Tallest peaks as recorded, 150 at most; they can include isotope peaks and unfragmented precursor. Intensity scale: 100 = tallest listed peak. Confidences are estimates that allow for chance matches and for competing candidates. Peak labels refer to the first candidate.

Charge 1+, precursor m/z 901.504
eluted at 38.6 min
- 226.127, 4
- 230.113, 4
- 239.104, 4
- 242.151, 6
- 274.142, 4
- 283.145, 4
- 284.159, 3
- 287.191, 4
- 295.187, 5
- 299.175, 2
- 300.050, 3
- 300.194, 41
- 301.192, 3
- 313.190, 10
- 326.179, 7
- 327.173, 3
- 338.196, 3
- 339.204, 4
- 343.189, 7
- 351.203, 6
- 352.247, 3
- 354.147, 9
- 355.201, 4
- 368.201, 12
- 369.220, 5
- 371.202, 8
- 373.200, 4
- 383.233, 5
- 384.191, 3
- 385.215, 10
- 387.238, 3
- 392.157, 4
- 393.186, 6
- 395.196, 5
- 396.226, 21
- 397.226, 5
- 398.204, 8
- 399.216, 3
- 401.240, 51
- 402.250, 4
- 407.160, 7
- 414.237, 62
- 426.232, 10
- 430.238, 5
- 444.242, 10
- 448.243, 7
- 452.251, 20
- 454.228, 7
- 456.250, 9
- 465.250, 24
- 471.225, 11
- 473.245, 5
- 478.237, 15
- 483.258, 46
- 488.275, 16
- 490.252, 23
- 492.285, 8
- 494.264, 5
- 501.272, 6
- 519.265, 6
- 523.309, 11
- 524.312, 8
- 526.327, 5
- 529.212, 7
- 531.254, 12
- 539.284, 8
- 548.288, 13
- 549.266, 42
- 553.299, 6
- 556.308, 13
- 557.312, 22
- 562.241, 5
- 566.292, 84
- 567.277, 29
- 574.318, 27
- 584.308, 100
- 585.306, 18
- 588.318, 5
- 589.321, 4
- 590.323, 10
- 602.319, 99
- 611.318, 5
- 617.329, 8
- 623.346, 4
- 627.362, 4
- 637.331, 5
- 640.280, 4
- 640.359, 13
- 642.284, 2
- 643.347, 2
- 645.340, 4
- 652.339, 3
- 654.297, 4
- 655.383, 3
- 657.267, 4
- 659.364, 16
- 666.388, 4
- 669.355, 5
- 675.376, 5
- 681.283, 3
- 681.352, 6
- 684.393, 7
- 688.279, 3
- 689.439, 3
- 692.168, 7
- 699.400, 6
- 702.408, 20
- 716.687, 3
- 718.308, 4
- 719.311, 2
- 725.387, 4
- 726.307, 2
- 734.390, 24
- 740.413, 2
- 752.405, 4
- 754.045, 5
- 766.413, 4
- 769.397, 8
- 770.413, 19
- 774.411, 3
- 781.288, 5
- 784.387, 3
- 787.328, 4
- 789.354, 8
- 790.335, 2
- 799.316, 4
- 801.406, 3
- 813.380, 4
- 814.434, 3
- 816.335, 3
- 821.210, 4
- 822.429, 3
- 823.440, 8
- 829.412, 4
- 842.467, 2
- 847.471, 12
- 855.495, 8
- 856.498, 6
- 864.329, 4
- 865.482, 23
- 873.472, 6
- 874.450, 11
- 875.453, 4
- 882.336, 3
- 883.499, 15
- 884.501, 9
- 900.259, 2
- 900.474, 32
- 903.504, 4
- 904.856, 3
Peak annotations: {"300.19": "y3", "401.24": "y4", "488.28": "y5", "702.41": "y7", "313.19": "b3", "414.24": "b4", "501.27": "b5", "602.32": "b6", "770.41": "b8", "383.23": "y4-H2O", "684.39": "y7-H2O", "396.23": "b4-H2O", "483.26": "b5-H2O", "584.31": "b6-H2O", "752.41": "b8-H2O", "574.32": "a6", "883.50": "p-H2O", "430.24": "internal QLTS", "301.19": "y3 M+1", "397.23": "b4-H2O M+1", "402.25": "y4 M+1", "585.31": "b6-H2O M+1", "884.50": "p-H2O M+1"}
Call: AQLTSTPAI
Assignment confidence: very strong
PTMs: none; Calculated mass: 900.4916 Da; Cleavages seen: 6 of 8; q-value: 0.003; Precursor neutral mass: 900.497 Da; Residues the ladder does not order: A1-Q2, P7-A8

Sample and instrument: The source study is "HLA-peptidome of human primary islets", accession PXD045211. Source species: Homo sapiens. The study asks how interferon-alpha changes the HLA class I peptide repertoire presented by pancreatic beta cells, relevant to type 1 diabetes. This dataset holds the validation arm: HLA-I-bound peptides eluted from untreated primary human islet preparations from two non-diabetic donors, each injected twice. Experimental condition: material: pancreatic islets; clinical group: non-diabetic donor; treatment: none (untreated); extract: HLA class I-bound peptides (W6/32 immunoprecipitation). Data were acquired on peptides that had not been treated with a protease. Acquisition was done on timsTOF SCP.